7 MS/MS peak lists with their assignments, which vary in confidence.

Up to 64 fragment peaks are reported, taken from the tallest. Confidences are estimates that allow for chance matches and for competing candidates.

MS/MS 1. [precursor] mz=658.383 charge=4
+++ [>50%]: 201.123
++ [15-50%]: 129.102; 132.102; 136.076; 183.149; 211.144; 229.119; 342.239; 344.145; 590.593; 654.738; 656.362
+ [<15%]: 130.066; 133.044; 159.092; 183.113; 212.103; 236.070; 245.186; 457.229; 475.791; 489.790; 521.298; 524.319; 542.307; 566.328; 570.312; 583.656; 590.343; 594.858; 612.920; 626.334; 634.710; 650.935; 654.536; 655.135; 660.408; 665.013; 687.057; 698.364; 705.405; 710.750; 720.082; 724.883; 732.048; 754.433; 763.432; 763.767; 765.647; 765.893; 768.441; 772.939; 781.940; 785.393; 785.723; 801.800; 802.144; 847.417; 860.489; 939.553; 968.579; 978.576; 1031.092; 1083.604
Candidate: none found

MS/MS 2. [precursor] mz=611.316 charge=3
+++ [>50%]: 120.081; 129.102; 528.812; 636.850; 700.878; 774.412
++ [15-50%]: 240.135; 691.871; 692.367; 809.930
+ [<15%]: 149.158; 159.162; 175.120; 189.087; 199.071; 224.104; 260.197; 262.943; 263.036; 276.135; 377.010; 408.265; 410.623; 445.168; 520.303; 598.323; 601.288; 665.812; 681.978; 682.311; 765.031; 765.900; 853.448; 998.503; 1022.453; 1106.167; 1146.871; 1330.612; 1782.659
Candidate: no reliable match

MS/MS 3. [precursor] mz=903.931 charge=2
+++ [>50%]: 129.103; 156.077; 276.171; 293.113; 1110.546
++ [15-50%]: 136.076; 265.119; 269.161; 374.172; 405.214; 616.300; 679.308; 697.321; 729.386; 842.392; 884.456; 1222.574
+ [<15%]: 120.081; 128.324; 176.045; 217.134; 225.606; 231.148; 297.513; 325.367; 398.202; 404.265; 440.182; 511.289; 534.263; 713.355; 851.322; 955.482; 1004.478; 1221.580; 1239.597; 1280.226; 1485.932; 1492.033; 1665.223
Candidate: DFFSSIK(gg)WNYC(cam)IL
Certainty: tentative
Peak identities: 120.081 is imm(F), 136.076 is imm(Y), 405.214 is y3, 679.308 is b6-18, 697.321 is b6, 1110.546 is y7, 1221.580 is b9-18, 1222.574 is b9-17, 1239.597 is b9

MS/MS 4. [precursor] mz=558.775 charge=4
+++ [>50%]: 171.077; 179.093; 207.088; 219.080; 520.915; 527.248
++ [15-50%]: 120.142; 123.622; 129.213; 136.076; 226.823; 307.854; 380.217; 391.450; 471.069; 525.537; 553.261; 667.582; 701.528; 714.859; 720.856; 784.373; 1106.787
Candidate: unassigned

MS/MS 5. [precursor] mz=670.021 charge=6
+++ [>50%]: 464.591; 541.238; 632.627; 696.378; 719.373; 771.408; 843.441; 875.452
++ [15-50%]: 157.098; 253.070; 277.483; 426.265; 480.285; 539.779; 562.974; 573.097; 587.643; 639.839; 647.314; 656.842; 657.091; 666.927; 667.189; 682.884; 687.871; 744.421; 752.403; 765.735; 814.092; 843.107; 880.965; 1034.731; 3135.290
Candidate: DGRPDKRKSHTLPSQGVSSSHDRPTLSESRTVDILR
Certainty: good
Mods: none
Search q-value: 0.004
Protein match: Rapamycin-insensitive companion of mTOR (LOC113494981, A0A7E5VM20)
Organism: Trichoplusia ni
Peak identities: 157.098 is GV internal, 464.591 is b12^3, 480.285 is y8^2, 541.238 is b5, 587.643 is b16^3, 639.839 is b11^2, 667.189 is precursor-17^6, 687.871 is b12-17^2, 696.378 is b12^2, 719.373 is y19^3, 752.403 is y20^3, 771.408 is y21^3, 814.092 is y22^3, 843.107 is y23^3, 843.441 is b15-18^2, 875.452 is y24^3, 880.965 is b16^2

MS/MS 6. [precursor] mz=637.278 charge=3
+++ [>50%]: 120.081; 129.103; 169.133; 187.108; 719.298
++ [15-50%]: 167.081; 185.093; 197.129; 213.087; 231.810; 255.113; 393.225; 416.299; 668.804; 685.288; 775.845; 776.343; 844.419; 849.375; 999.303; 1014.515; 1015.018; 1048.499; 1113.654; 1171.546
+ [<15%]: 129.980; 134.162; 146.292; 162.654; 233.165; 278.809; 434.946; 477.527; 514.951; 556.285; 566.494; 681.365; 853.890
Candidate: not identified

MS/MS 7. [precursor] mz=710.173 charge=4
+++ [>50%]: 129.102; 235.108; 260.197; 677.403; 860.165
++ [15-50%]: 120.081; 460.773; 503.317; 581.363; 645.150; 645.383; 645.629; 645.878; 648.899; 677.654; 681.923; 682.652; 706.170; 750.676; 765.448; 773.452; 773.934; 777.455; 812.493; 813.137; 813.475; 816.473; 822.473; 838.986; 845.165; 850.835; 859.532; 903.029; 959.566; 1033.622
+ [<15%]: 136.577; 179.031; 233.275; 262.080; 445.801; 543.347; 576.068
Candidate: DFFIRKLLKFEELNRKLHHIKI
Certainty: good
Mods: none
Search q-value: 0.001
Protein match: Eukaryotic translation initiation factor 3 subunit L (LOC113496841, A0A7E5VUJ5)
Organism: Trichoplusia ni
Peak identities: 120.081 is imm(F), 235.108 is a2, 260.197 is y2, 460.773 is b7^2, 581.363 is b9^2, 765.448 is y12^2, 822.473 is b19^3, 838.986 is y13^2, 860.165 is b20^3, 903.029 is y14^2, 1033.622 is b8

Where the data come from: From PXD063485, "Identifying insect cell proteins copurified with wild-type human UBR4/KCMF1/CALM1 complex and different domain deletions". The sample was taken from Trichoplusia ni. Experimental condition: strain: High Five cells; material: purified recombinant human UBR4/KCMF1/CALM1 complex with copurified insect proteins; extract: HisTrap affinity and size-exclusion purification. Proteins were proteolysed with Asp-N. MS/MS on Orbitrap Exploris 480, fragmentation by HCD.